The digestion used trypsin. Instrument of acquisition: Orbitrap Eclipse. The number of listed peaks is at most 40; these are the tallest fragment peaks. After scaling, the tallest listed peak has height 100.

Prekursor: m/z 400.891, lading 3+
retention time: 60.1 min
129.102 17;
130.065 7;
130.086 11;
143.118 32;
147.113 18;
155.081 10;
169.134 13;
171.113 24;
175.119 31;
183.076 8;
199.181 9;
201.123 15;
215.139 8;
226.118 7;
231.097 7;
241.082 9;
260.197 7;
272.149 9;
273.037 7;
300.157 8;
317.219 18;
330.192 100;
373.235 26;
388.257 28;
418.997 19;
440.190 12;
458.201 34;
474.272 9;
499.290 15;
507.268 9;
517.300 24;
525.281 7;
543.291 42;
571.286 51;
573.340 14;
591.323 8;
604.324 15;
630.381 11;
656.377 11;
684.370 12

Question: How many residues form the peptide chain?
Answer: 11 residues.

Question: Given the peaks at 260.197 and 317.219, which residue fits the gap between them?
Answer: Between the peaks lies a gap of 57.022, matching glycine (G), for which the residue mass is 57.021.

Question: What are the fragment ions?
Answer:
y1: 147.113
y2: 260.197
y3: 317.219
y4: 388.257
y5: 517.300
y6: 630.381
b4: 458.201
b5: 571.286
b6: 684.370
y1-H2O: 129.102
y1-NH3: 130.086
y5-H2O: 499.290
b4-H2O: 440.190
a5: 543.291
a6: 656.377

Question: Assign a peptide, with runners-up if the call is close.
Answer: ERDGLLEAGLK, probability 0.99